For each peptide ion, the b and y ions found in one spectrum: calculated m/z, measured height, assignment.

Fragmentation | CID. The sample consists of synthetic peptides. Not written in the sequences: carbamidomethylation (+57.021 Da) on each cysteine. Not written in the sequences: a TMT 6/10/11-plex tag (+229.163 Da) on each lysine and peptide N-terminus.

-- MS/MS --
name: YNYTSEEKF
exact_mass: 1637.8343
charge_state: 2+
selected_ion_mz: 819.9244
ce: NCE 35
#m/z,Intensity,label
393.234,15,b1
507.276,19,b2
523.344,27,y2
623.811,7,y8^2
652.387,21,y3
670.340,17,b3
737.385,100,b8^2
771.387,13,b4
781.429,8,y4
858.419,6,b5
868.461,19,y5
969.509,30,y6
987.462,20,b6
1116.505,27,b7
1132.572,15,y7
1246.615,26,y8

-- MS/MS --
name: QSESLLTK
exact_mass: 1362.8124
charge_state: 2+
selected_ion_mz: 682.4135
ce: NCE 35
#m/z,Intensity,label
352.249,1,y4^2
358.229,42,b1
376.276,89,y1
445.261,23,b2
460.287,2,y6^2
477.323,70,y2
574.303,53,b3
590.407,53,y3
661.335,95,b4
703.492,29,y4
774.419,35,b5
790.524,77,y5
887.504,57,b6
919.566,26,y6
988.551,38,b7
1006.598,100,y7

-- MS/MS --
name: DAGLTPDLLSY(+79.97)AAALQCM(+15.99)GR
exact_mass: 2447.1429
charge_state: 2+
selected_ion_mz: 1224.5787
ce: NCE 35
#m/z,Intensity,label
345.197,8,b1
379.176,2,y3
416.234,19,b2
473.256,27,b3
539.206,17,y4
586.340,45,b4
618.749,2,y10^2
662.265,4,y11^2
667.265,17,y5
687.387,80,b5
775.349,7,y13^2
780.349,39,y6
784.440,19,b6
832.862,14,y14^2
851.386,38,y7
881.389,27,y15^2
899.467,100,b7
922.423,30,y8
931.912,24,y16^2
988.454,23,y17^2
993.460,25,y9
1012.551,37,b8
1052.484,46,y19^2
1125.635,97,b9
1212.667,17,b10
1236.490,11,y10
1323.522,56,y11
1436.606,33,y12
1455.697,19,b11
1526.734,20,b12
1549.690,75,y13
1597.771,17,b13
1664.717,16,y14
1668.808,44,b14
1761.770,60,y15
1781.892,34,b15
1862.818,17,y16
1909.951,14,b16
1975.902,8,y17

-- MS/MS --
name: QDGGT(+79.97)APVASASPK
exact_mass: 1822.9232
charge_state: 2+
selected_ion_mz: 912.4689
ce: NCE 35
#m/z,Intensity,label
358.229,8,b1
376.276,12,y1
473.256,100,b2
530.277,2,b3
560.361,17,y3
587.299,5,b4
631.398,6,y4
718.430,16,y5
768.313,3,b5
789.467,15,y6
839.350,5,b6
888.535,5,y7
985.588,61,y8
1035.471,6,b8
1056.625,84,y9
1106.508,8,b9
1193.540,2,b10
1237.639,2,y10
1264.577,3,b11
1294.661,1,y11
1351.609,26,b12
1448.662,2,b13
1466.709,3,y13